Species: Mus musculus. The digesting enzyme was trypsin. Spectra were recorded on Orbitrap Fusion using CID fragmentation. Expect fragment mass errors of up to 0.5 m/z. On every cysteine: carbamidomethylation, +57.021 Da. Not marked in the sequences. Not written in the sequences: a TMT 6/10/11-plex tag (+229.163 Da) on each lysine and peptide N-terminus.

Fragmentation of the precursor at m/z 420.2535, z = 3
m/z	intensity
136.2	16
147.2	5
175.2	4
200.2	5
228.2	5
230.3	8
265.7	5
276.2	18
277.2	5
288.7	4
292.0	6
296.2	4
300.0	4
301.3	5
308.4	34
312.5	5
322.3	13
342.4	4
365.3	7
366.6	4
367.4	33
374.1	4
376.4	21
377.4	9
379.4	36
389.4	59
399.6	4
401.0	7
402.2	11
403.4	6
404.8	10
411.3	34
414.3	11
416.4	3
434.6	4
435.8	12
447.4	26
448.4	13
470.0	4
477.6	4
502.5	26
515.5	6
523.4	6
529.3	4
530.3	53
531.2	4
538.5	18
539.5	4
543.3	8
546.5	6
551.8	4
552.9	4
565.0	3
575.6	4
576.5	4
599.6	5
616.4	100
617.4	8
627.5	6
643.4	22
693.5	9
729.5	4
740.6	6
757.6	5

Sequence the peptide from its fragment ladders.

The precursor at m/z 420.2535, charge 3+, has a neutral mass of 1257.739 Da.

y-ion ladder, read starting at the C-terminus, from H2O plus a proton (19.018):
y1 175.2: +156.2 = R
y2 276.2: +101.0 = T
y3 389.4: +113.2 = L/I
y4 502.5: +113.1 = L/I
y5 616.4: +113.9 = N
y6 729.5: +113.1 = L/I
Gap between the last y ion and the whole peptide (MH+): 529.2 = possibly H + Y, or N + W, after taking off the terminal +229.16 (order not shown)

Start at 1.007 (a proton) and follow the b series from the N-terminus:
b1 367.4: +366.4 = H with the terminal +229.16
b2 530.3: +162.9 = Y
b3 643.4: +113.1 = L/I
b4 757.6: +114.2 = N

Match: HYINLITR, calculated mass 1257.740 Da. Note that the steps do not separate L from I.

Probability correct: 99%
Identified fragments: 175.2 -> y1 +R, 276.2 -> y2 +T, 389.4 -> y3 +I, 502.5 -> y4 +L, 616.4 -> y5 +N, 729.5 -> y6 +I, 365.3 -> y6 2+, 367.4 -> b1 +H, 530.3 -> b2 +Y, 643.4 -> b3 +I, 322.3 -> b3 2+, 757.6 -> b4 +N, 379.4 -> b4 2+, 435.8 -> b5 2+ +L, 543.3 -> b7 2+ +IT, 414.3 -> precursor-H2O 3+, 136.2 -> imm. Y, 531.2 -> b2 isotope, 617.4 -> y5 isotope